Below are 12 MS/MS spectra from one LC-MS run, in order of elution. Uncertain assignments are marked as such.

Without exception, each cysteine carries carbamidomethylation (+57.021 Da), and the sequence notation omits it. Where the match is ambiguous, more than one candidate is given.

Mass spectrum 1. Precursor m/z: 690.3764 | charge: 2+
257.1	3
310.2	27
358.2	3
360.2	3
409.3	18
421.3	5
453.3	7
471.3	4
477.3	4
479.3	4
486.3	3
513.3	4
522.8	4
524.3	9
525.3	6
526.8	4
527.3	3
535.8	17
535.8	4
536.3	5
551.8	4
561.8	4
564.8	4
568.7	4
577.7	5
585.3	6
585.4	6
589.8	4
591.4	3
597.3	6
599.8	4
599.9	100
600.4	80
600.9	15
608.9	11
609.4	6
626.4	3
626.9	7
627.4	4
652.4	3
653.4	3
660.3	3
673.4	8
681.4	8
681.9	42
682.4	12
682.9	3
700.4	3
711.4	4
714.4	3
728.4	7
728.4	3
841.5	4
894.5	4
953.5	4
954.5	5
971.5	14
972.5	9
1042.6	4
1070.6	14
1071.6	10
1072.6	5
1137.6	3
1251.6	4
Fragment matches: y2 (310.2); b3 (358.2); y3 (409.3); b4 (486.3); y4 (524.3); b9 2+ (535.8); b5-H2O (597.3); b10 2+ (599.9); y10 2+ (626.4); y5 (652.4); parent-H2O 2+ (681.4); a6 (700.4); b6-NH3 (711.4); b6 (728.4); y7 (894.5); b8-H2O (953.5); b8-NH3 (954.5); b8 (971.5); b8 isotope (972.5); a9 (1042.6); b9 (1070.6); b9 isotope (1071.6); y9 (1137.6); y10 (1251.6)
Potential peptides:
  KNDKEIKDVKY (99%)
Error: -5.3 ppm

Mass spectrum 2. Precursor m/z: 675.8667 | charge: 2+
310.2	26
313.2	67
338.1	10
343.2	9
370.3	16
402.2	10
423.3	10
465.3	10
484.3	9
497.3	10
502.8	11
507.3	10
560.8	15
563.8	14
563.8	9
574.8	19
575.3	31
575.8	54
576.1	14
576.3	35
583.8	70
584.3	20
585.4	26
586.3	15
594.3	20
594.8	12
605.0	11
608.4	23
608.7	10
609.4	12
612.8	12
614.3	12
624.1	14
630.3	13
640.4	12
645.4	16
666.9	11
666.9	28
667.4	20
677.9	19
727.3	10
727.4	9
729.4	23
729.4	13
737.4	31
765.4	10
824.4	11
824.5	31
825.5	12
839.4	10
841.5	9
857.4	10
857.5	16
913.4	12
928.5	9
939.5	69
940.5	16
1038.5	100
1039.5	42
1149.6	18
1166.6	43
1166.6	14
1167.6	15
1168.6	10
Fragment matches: y2 (310.2); b3 (313.2); y3 (423.3); y10 2+ (583.8); y5 (608.4); b6 (614.3); y11 2+ (640.4); parent-H2O 2+ (666.9); y6 (737.4); y7 (824.5); y7 isotope (825.5); b9 (928.5); y8 (939.5); y8 isotope (940.5); y9 (1038.5); y9 isotope (1039.5); y10-NH3 (1149.6); y10 (1166.6)
Potential peptides:
  AIQVDSEGKIKY (99%)
Error: -0.2 ppm

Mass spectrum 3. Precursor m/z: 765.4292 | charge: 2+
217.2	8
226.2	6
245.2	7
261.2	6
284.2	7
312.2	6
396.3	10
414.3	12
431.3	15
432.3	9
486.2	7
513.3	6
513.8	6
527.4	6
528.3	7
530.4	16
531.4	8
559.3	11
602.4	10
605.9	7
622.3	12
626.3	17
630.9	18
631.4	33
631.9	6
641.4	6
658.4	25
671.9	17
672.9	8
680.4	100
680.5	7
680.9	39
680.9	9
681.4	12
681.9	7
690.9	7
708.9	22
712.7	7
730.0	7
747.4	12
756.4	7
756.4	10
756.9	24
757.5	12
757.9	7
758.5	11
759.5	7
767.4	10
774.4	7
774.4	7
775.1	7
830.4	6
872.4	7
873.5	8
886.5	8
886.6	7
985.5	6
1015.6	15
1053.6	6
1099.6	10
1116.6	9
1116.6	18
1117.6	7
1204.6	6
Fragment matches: b5-H2O (396.3); b5 (414.3); y4 (431.3); y5-NH3 (513.3); y5 (530.4); y5 isotope (531.4); y11 2+ (602.4); b7-H2O (626.3); y12 2+ (630.9); y6-NH3 (641.4); y6 (658.4); y13 2+ (680.4); y14 2+ (730.0); parent-H2O 2+ (756.4); y7 (757.5); b9 (872.4); y8 (886.5); y9 (1015.6); b11 (1099.6); y10 (1116.6); y10 isotope (1117.6)
Potential peptides:
  AVVGSTEEVKVGNKL (99%)
Error: -1.5 ppm

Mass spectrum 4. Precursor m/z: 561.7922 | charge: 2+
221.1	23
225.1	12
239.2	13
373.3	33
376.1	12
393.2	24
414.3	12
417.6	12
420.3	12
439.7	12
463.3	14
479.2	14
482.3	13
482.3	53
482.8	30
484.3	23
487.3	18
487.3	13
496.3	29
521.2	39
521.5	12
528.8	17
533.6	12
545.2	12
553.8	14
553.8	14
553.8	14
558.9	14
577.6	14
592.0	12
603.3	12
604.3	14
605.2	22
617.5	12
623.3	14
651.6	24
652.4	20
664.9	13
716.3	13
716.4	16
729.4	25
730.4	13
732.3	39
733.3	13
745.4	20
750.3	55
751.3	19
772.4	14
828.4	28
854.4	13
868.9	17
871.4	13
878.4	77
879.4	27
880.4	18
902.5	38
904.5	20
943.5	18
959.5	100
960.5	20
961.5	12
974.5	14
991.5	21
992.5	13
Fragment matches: b2 (221.1); y3 (373.3); b4 (393.2); y4-NH3 (484.3); b5 (521.2); b6-H2O (604.3); b6-NH3 (605.2); y6 (730.4); b7-H2O (732.3); b7 (750.3); b7 isotope (751.3); y7-NH3 (828.4); b8 (878.4); b8 isotope (879.4); y8 (902.5); y9 (959.5); y9 isotope (960.5); b9-NH3 (974.5); b9 (991.5); b9 isotope (992.5)
Potential peptides:
  YGGDQTQKIL (99%)
Error: -1.6 ppm

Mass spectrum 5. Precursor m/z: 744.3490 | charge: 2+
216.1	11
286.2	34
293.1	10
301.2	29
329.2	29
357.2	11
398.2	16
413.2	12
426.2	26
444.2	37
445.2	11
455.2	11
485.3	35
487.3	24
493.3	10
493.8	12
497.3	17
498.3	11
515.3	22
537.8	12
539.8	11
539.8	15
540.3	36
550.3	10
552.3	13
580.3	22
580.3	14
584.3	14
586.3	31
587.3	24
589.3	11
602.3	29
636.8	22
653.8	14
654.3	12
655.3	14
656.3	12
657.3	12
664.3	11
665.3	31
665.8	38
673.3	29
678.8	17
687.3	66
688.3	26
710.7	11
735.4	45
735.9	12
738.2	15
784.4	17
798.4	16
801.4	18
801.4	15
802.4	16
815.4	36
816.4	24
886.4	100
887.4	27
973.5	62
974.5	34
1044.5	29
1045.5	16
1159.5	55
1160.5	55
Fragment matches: b3 (216.1); a4 (301.2); b4 (329.2); y3 (398.2); b5-H2O (426.2); b5 (444.2); b5 isotope (445.2); y4 (485.3); a6 or y9 2+ (487.3); b6-H2O (497.3); b6 (515.3); y11 2+ (580.3); b7-H2O (584.3); y5 (586.3); b7 (602.3); y12 2+ (636.8); b8-H2O (655.3); y13 2+ (665.3); b8 (673.3); y6 (687.3); y6 isotope (688.3); parent-H2O 2+ (735.4); b9-NH3 (784.4); y7-NH3 (798.4); b9 (801.4); y7 (815.4); y7 isotope (816.4); y8 (886.4); y8 isotope (887.4); y9 (973.5); y9 isotope (974.5); y10 (1044.5); y10 isotope (1045.5); y11 (1159.5)
Potential peptides:
  SAGLDASAQTTSHEL (99%)
Error: -4.4 ppm

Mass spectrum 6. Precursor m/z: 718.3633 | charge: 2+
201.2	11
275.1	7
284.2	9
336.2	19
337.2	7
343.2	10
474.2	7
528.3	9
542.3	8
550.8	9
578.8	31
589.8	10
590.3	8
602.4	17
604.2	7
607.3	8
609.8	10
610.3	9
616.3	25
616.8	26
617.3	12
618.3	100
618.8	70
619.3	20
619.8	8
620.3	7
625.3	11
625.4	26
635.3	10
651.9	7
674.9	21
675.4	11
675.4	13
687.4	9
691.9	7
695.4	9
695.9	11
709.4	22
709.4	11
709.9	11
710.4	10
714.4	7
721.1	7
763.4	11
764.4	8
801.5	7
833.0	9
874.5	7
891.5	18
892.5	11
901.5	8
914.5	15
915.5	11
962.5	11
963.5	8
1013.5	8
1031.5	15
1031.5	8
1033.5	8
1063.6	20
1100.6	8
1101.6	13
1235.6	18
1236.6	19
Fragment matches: b2 (201.2); y2 (336.2); b5 (474.2); b11 2+ (550.8); y10 2+ (589.8); b12 2+ (616.3); y11 2+ (618.3); y5 (635.3); y12 2+ (674.9); parent-H2O 2+ (709.4); y6 (763.4); b8 (801.5); y7-NH3 (874.5); y7 (891.5); y7 isotope (892.5); b9 (914.5); b9 isotope (915.5); y8 (962.5); y8 isotope (963.5); y9 (1063.6); b11 (1100.6); y11 (1235.6)
Potential peptides:
  SIGDTAKKLGEMW (99%)
Error: -3.9 ppm

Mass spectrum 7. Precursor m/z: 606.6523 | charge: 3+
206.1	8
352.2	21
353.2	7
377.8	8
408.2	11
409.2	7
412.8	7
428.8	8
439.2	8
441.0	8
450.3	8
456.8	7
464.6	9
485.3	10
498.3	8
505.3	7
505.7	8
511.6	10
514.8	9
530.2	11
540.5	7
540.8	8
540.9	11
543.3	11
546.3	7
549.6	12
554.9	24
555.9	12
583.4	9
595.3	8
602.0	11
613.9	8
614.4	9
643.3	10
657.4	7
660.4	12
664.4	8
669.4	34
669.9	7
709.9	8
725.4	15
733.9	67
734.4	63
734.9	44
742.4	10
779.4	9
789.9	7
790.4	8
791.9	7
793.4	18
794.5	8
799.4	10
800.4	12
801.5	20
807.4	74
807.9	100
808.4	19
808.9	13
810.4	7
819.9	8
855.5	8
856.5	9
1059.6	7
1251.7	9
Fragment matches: y2 (352.2); b8 2+ (456.8); b4 (485.3); b9 2+ (505.7); b10 2+ (554.9); b5 (614.4); b12-H2O 2+ (660.4); b12 2+ (669.4); b13 2+ (733.9); b6 (742.4); b14 2+ (807.4); b7 (855.5); y9-NH3 (1059.6)
Potential peptides:
  SKLREQLGPVTQEFW (99%)
Error: -6.7 ppm

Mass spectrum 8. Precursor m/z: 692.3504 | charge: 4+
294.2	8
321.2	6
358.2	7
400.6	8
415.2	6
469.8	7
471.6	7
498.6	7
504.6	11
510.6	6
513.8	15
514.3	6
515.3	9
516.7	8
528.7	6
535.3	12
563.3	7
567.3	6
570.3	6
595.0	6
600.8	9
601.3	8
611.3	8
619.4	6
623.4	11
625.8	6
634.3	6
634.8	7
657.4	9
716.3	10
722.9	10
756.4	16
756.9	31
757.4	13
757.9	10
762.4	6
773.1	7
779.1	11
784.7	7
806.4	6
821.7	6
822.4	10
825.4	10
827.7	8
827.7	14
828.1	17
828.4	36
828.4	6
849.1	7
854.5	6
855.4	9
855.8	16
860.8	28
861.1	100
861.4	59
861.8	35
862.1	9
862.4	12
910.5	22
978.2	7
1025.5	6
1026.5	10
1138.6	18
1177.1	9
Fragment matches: y2 (294.2); b7 2+ (400.6); b4 (415.2); y5 (623.4); y11 2+ (634.3); y13 2+ (756.4); b22 3+ (825.4); y21 3+ (828.1); y22 3+ or y15-H2O 2+ (861.1); y8 (910.5); y9 (1025.5); y10 (1138.6); y20 2+ (1177.1)
Potential peptides:
  SVVEQEKLDNLMLELDGTENKSKF (99%)
Error: -2.5 ppm

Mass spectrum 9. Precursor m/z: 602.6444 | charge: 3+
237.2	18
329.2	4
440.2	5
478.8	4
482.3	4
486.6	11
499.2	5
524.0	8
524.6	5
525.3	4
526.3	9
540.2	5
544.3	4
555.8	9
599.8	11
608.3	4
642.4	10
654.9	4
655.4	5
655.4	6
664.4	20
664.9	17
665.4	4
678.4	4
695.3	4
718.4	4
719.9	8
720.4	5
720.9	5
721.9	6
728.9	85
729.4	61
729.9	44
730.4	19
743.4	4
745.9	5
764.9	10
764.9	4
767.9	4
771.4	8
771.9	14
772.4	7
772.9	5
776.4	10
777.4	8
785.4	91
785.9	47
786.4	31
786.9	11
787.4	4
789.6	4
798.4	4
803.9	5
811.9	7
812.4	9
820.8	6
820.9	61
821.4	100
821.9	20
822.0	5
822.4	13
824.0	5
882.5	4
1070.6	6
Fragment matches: y2 (237.2); b12 3+ (486.6); b10 2+ (599.8); y5 (608.3); b5 (642.4); b11 2+ (664.4); y6-H2O (718.4); b12-H2O 2+ (719.9); b12 2+ (728.9); b13-H2O 2+ (776.4); b13 2+ (785.4); y13 2+ (789.6); b14 2+ (820.9); b9 (1070.6)
Potential peptides:
  DLERKVESLQEEIAF (99%)
Error: -5.2 ppm

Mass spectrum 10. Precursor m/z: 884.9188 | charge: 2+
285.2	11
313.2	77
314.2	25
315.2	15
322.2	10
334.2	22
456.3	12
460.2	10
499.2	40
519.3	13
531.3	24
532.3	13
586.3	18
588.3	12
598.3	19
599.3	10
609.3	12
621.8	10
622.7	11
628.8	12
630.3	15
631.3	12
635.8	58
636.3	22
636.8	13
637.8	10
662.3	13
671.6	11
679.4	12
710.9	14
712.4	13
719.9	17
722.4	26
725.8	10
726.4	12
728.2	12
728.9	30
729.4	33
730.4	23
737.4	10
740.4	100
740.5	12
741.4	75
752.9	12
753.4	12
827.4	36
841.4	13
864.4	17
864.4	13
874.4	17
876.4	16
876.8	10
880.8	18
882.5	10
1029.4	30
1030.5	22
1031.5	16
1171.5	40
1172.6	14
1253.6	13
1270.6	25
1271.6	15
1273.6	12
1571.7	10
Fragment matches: b3 (285.2); y2 (313.2); y4 (499.2); y5 (598.3); a8 (712.4); b8-H2O (722.4); y6 (726.4); b8 (740.4); b9 (827.4); y7 (841.4); y9 (1029.4); y9 isotope (1030.5); b12 (1171.5); b12 isotope (1172.6); b13-NH3 (1253.6); b13 (1270.6); b13 isotope (1271.6)
Potential peptides:
  VQGLGEGVSTDQVGEFF (99%)
Error: -4.8 ppm

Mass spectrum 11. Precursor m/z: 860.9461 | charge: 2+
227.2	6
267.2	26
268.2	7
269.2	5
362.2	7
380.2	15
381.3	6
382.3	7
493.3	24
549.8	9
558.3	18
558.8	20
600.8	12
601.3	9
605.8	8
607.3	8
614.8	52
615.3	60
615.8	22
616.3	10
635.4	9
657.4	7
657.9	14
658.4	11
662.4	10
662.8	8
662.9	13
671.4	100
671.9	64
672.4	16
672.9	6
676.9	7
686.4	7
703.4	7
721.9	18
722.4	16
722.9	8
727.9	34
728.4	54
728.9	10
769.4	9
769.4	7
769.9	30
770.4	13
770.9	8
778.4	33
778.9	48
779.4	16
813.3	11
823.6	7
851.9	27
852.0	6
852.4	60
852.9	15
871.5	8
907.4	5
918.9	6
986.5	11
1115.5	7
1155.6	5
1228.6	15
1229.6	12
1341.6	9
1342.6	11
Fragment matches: y2 (267.2); y3-H2O (362.2); y3 (380.2); y4 (493.3); b9 2+ (558.3); b10 2+ (614.8); a5 (658.4); b11 2+ (671.4); b5 (686.4); b12 2+ (727.9); b13 2+ (778.4); parent-H2O 2+ (851.9); b7 (871.5); b8 (986.5); b9 (1115.5); b10 (1228.6); b10 isotope (1229.6); b11 (1341.6)
Potential peptides:
  WTRELANDELILTF (99%)
Error: -3.2 ppm

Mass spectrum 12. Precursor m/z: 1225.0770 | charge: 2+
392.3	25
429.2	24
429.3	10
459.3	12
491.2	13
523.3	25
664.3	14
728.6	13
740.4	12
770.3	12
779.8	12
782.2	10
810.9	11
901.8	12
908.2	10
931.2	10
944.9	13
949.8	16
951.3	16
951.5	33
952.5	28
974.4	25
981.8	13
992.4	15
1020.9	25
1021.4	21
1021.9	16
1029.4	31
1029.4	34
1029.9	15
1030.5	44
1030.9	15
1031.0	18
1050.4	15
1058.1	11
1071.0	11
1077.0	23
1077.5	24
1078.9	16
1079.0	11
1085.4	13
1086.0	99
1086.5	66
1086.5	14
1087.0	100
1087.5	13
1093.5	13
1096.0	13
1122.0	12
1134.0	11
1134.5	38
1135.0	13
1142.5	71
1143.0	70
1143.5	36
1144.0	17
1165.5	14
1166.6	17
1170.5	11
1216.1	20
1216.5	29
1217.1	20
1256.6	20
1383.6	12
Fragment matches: y3 (392.3); b5 (523.3); b9 (951.5); b19 2+ (1029.4); b20 2+ (1086.0); b21 2+ (1142.5); parent-H2O 2+ (1216.1)
Potential peptides:
  AHTNVESLVNEYDDNGEGIILF (60%)

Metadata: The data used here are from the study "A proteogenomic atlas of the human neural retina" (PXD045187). Source species: Homo sapiens. The sample: material: neural retina; clinical group: healthy (no visual impairment). Proteolysis was carried out with chymotrypsin. The spectra were recorded on timsTOF Pro 2. The fragment scans are low resolution (about ±0.5 m/z).